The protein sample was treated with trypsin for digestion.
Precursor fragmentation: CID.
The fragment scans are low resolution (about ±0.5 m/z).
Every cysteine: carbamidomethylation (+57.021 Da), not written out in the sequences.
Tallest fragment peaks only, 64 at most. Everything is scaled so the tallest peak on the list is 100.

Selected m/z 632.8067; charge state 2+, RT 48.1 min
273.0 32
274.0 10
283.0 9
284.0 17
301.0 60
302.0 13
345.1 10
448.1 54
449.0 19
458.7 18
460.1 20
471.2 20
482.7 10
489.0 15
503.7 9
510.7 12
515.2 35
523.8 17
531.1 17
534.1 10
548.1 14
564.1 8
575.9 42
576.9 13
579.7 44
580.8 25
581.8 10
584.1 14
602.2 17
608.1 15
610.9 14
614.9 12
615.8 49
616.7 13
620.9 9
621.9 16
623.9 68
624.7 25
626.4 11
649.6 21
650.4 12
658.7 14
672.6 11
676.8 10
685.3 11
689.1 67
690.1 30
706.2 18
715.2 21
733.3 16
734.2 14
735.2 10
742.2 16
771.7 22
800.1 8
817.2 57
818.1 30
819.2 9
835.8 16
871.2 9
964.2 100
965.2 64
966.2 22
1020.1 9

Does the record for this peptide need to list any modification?
Modifications to report: none.

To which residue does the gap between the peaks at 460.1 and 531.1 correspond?
Gap 71.0: alanine (A), residue mass 71.0.

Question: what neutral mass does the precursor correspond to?
Subtract 1.00728 from the m/z and multiply the result by 2: 1263.599 Da.

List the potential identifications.
NWFQGTADAVR [confident]

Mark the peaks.
- a2, 273.0
- b2-H2O, 283.0
- b2-NH3, 284.0
- b2, 301.0
- y3, 345.1
- b3, 448.1
- b3 M+1, 449.0
- y4, 460.1
- y9^2+, 482.7
- y5, 531.1
- a4, 548.1
- b4 or y10^2+, 575.9
- p-H2O^2+, 623.9
- y7, 689.1
- y7 M+1, 690.1
- y8-NH3, 800.1
- y8, 817.2
- y8 M+1, 818.1
- y9, 964.2
- y9 M+1, 965.2

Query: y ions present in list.
y3, y4, y5, y7, y8 and y9.

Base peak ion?
It is y9 at m/z 964.2: the last 9 residues (FQGTADAVR), charge 1+.

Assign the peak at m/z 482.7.
The peak at m/z 482.7 is assigned to y9^2+, which represents the last 9 residues (FQGTADAVR), charge 2+.

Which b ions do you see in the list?
b2 and b3.